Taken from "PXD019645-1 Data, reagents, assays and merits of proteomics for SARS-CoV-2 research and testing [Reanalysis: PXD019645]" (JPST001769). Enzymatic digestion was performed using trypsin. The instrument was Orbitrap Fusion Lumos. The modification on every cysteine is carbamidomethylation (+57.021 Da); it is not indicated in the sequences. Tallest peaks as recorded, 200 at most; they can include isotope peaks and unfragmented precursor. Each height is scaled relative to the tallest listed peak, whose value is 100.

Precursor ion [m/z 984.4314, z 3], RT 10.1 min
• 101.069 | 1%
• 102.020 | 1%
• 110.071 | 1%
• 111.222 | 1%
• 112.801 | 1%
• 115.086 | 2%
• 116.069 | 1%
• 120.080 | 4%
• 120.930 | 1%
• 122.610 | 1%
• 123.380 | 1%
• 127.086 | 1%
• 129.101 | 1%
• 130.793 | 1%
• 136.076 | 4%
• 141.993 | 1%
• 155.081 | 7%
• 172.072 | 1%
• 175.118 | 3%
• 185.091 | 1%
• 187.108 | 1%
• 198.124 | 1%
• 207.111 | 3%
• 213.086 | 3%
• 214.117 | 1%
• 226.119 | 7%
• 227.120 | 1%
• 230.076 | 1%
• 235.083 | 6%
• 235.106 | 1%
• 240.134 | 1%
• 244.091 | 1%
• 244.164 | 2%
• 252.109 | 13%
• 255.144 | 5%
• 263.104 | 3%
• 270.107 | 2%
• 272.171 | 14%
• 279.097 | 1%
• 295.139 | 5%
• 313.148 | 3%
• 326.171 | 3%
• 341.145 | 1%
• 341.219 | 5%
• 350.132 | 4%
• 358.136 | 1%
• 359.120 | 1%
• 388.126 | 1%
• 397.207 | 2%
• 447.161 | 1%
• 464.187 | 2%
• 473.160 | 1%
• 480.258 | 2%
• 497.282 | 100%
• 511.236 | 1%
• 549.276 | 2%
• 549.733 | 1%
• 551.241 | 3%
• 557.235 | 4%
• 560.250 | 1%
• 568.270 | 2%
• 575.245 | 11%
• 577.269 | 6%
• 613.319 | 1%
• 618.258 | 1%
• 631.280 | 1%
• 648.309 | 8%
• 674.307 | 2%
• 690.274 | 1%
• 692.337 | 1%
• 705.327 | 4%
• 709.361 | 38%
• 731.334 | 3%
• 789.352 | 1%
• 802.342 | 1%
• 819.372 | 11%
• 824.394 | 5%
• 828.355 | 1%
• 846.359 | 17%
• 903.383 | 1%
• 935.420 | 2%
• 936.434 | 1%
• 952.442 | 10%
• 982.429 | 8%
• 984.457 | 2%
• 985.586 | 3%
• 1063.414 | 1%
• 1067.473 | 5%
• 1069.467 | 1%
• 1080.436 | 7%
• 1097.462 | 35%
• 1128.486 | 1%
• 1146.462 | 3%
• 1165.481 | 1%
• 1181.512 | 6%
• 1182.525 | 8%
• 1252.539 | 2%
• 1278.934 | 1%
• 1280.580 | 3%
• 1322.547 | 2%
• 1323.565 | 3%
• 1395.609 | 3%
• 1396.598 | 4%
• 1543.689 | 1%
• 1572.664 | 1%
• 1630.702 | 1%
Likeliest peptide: NHPDLAGNYDPGASFDVNDQDPDPQPR (99%)
Theoretical neutral mass: 2950.2754 Da; Bonds covered: 18 of 26; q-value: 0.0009; Neutral mass: 2950.272 Da; Order not fixed by the main ion series: N1-H2, P3-D4, P11-F15, P22-D23, P24-Q25
Labelled peaks:
| m/z | ion |
|---|---|
| 497.282 | y4+ |
| 709.361 | y6+ |
| 1097.462 | b10+ |
| 272.171 | y2+ |
| 252.109 | b2+ |
| 575.245 | internal PGASFD |
| 819.372 | b8+ |
| 952.442 | y8+ |
| 982.429 | b9+ |
| 1182.525 | y10+ isotope |
| 648.309 | b6+ |
| 1080.436 | b10-NH3+ |
| 155.081 | internal PG |
| 226.119 | internal PQ |
| 577.269 | b5+ |
| 235.083 | b2-NH3+ |
| 1181.512 | y10+ |
| 824.394 | y7+ |
| 1067.473 | y9+ |
| 255.144 | y2-NH3+ |
| 120.080 | imm(F) |
| 350.132 | internal SFD |
| 136.076 | imm(Y) |
| 705.327 | b7+ |
| 1280.580 | y11+ |
| 213.086 | internal PD |
| 326.171 | internal PDL |
| 207.111 | internal SF-CO |
| 175.118 | y1+ |
| 263.104 | internal FD |
| 1395.609 | y12+ |
| 313.148 | internal PGAS |
| 270.107 | internal DPG |
| 397.207 | internal PDLA |
| 568.270 | internal PDLAGN |
| 549.276 | a5+ |
| 464.187 | b4+ |
| 935.420 | y8-NH3+ |
| 480.258 | y4-NH3+ |
| 692.337 | y6-NH3+ |
| 447.161 | b4-NH3+ |
| 235.106 | internal SF |
| 631.280 | b6-NH3+ |
| 279.097 | internal YD |
| 802.342 | b8-NH3+ |
| 560.250 | b5-NH3+ |
| 110.071 | imm(H) |
| 341.145 | internal QDP |
| 244.091 | internal DQ |
| 473.160 | internal NDQD |
| 185.091 | internal PD-CO |
| 127.086 | internal PG-CO |
| 198.124 | internal PQ-CO |
| 214.117 | internal VN |
| 230.076 | internal ND |
| 1069.467 | a10+ |
| 359.120 | internal DQD |
| 227.120 | internal PQ isotope |
| 358.136 | internal NDQ |
| 172.072 | internal GN |